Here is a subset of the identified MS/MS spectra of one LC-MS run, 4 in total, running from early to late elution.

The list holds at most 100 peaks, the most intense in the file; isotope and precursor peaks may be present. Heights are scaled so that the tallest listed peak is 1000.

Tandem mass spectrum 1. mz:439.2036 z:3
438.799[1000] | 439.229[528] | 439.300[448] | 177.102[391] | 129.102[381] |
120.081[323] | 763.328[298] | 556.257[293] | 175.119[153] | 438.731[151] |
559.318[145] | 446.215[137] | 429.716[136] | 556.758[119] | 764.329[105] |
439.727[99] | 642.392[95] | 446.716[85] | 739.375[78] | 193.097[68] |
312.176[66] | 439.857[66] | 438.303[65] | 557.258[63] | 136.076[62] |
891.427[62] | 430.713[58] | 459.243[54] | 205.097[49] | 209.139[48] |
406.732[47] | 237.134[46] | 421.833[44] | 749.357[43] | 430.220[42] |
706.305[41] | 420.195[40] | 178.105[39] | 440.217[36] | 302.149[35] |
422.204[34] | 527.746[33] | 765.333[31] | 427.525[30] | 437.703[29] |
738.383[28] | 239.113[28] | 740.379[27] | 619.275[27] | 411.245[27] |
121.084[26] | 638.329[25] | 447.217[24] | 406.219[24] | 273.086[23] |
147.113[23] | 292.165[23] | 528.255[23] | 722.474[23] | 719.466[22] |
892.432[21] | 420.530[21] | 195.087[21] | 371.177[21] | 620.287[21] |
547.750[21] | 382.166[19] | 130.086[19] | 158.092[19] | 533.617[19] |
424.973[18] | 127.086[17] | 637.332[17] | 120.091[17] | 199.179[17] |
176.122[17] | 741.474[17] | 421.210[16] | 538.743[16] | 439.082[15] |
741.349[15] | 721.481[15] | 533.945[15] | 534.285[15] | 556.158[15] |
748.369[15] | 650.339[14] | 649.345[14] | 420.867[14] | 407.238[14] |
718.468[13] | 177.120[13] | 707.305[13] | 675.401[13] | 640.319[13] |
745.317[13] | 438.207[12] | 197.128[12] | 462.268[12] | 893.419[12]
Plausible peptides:
#1 GFGYKGSC[+57.0215]FHR (confidence 0.99)
Source protein: Peptidyl-prolyl cis-trans isomerase A (PPIA, P62937) | Position in protein: 45-55
Peak assignments: y1 175.119, y2 312.176, y3 459.243, y4 619.275, y5 706.305, y6 763.328, y6++ 382.166, y7 891.427, y7++ 446.215, y8++ 527.746, y9++ 556.257, y9+++ 371.177, y10+++ 420.195, b2 205.097, y1-NH3 158.092, y6-H2O 745.317, a2 177.102, int YK 292.165, imm. F 120.081, imm. Y 136.076, imm. F 13C 121.084, y1 13C 176.122, a2 13C 178.105, y10+++ 13C 420.530, y10+++ 13C2 420.867, y7++ 13C 446.716, y7++ 13C2 447.217, y9++ 13C 556.758, y9++ 13C2 557.258, y5 13C 707.305, y6 13C 764.329, y6 13C2 765.333, y7 13C 892.432

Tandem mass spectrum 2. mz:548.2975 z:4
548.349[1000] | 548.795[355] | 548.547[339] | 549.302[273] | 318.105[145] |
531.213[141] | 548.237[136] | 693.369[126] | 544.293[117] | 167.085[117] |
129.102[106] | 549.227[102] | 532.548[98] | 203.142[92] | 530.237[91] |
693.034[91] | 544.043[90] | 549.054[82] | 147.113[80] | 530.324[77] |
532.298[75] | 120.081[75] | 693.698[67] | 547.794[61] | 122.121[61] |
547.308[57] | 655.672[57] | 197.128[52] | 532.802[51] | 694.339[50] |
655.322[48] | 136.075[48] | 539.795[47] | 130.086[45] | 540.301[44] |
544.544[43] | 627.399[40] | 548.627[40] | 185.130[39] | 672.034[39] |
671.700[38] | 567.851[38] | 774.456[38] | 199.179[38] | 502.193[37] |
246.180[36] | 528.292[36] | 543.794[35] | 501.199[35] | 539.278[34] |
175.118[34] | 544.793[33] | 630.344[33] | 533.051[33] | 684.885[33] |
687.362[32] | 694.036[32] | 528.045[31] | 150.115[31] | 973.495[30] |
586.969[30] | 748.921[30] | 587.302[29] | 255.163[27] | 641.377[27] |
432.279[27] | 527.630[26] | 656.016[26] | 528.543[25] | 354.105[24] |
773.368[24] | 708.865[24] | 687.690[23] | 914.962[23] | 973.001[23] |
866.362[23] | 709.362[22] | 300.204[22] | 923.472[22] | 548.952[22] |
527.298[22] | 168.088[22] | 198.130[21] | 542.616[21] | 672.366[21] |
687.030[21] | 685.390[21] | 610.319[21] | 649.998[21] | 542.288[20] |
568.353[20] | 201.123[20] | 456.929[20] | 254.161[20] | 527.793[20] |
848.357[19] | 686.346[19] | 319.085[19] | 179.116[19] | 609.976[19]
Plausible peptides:
#1 IIRPFFLKHESQM[+15.9949]DSVVK (confidence 0.99)
Source protein: Receptor expression-enhancing protein 5 (REEP5, Q00765) | Position in protein: 140-157
Peak assignments: y1 147.113, y2 246.180, y4 432.279, y6 694.339, y12++ 708.865, y17+++ 693.034, b5 627.399, b6 774.456, b10++ 641.377, b11++ 684.885, b11+++ 456.929, b12++ 748.921, b14+++ 586.969, b15++ 923.472, b16++ 973.001, y1-H2O 129.102, y1-NH3 130.086, y6-CH4SO 630.344, b9-H2O++ 567.851, b15-NH3++ 914.962, a2 199.179, prec-CH4SO++++ 532.298, prec-H2O++++ 543.794, prec-NH3++++ 544.043, imm. F 120.081, prec-CH4SO++++ 13C 532.548, prec-CH4SO++++ 13C2 532.802, prec-CH4SO++++ 13C3 533.051, prec-NH3++++ 13C 544.293, prec-NH3++++ 13C2 544.544, prec-NH3++++ 13C3 544.793, b9-H2O++ 13C 568.353, b14+++ 13C 587.302, b11++ 13C 685.390, y17+++ 13C 693.369, y17+++ 13C2 693.698, y17+++ 13C3 694.036, y12++ 13C 709.362, b16++ 13C 973.495

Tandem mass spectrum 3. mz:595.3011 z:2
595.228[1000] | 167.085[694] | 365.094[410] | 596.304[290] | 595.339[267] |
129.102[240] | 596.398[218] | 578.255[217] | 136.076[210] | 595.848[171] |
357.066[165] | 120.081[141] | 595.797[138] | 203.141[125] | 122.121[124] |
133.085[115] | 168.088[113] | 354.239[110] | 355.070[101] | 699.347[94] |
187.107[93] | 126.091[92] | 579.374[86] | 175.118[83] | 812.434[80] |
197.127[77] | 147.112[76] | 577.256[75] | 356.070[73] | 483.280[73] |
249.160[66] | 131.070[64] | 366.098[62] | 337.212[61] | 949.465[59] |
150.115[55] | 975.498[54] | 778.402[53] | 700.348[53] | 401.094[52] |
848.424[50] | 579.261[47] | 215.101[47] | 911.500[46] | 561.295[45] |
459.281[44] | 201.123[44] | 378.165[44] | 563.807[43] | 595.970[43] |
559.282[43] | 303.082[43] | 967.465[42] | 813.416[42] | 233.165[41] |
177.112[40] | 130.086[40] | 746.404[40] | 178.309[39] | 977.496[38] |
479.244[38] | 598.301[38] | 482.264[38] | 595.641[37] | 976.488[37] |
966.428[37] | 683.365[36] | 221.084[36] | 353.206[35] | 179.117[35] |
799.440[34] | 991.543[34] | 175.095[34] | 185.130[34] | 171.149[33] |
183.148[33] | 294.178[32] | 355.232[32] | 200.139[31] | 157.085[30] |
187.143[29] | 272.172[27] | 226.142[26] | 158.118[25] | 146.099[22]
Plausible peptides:
#1 DVYLTYM[+15.9949]LR (confidence 0.90)
Source protein: TraB domain-containing protein (TRABD, Q9H4I3) | Position in protein: 260-268
Peak assignments: y1 175.118, y4 598.301, y5 699.347, y6 812.434, y7 975.498, b2 215.101, b3 378.165, y7-CH4SO 911.500, y7-H2O++ 479.244, a2 187.107, imm. Y 136.076, y5 13C 700.348

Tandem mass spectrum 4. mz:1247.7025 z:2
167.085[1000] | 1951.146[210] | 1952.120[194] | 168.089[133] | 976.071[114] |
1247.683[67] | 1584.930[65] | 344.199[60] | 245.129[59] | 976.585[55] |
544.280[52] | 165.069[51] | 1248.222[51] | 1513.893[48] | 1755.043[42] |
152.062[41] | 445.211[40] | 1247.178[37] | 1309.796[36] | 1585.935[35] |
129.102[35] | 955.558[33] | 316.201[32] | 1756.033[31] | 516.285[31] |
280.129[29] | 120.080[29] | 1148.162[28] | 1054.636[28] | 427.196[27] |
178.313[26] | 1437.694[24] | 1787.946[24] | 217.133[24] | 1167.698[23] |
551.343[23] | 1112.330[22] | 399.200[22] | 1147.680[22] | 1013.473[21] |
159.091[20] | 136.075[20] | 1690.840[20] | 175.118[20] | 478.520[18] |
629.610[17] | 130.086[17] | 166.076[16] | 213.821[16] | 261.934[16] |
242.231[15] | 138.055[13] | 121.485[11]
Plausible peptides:
#1 EAPFVPVGIAGFAAIVAYGLYKLK (confidence 0.90)
Source protein: HIG1 domain family member 1A, mitochondrial (HIGD1A, Q9Y241) | Position in protein: 26-49
Peak assignments: y8 955.558, y9 1054.636, y10 1167.698, y12 1309.796, y14 1513.893, y15 1584.930, y17 1755.043, y19 1951.146, y19++ 976.071, y22++ 1147.680, b4 445.211, b5 544.280, y1-H2O 129.102, y1-NH3 130.086, b3-H2O 280.129, b4-H2O 427.196, a5 516.285, int PFV 344.199, imm. F 120.080, imm. Y 136.075, y15 13C 1585.935, y17 13C 1756.033

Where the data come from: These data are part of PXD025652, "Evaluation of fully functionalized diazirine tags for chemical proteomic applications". The sample comes from Homo sapiens. Peptides were generated by digestion with trypsin. MS2 spectra: HCD, acquired on Orbitrap Fusion Lumos.